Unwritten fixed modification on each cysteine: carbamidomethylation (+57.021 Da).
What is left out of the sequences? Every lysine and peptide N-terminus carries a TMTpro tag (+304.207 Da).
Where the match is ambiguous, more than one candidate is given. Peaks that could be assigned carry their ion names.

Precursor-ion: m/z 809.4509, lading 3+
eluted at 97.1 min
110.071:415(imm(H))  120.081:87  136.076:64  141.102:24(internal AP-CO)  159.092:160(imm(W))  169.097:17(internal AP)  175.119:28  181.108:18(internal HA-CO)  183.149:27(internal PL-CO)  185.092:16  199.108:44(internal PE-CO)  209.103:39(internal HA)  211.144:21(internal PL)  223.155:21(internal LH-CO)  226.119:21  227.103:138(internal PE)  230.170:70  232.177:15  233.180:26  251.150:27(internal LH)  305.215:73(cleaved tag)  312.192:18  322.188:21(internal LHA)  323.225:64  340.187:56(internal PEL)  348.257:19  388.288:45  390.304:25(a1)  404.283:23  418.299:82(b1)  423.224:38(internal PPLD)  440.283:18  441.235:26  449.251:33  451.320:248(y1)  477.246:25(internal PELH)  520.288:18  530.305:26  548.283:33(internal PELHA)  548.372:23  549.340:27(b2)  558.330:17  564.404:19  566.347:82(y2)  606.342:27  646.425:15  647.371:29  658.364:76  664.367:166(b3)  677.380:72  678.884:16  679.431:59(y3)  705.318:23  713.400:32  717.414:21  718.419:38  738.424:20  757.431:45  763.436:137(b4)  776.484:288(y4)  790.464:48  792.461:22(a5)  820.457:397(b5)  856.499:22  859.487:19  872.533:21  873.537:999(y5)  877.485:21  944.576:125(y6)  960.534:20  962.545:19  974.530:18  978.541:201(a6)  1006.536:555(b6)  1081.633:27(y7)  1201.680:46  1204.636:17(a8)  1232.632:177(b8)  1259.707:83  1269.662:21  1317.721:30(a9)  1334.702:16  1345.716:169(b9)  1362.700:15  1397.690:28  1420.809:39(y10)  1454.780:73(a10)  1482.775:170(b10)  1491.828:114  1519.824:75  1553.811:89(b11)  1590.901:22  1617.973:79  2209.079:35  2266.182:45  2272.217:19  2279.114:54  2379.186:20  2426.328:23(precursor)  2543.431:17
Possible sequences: {"IMDVGWPELHAPPLDK": "99%"}
PTMs: only the fixed ones | Error: -0.7 ppm | Explained intensity: 73% | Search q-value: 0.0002

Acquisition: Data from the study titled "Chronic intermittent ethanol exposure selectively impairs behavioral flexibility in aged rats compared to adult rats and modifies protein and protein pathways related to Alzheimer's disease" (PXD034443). organism=Rattus norvegicus. Sample conditions: material: hippocampus; time: young adult (8 weeks old at start); tmt mix: ethanol gavage and water gavage rats; fraction: 8. Digestion of the proteins employed trypsin. Instrument | Q Exactive HF.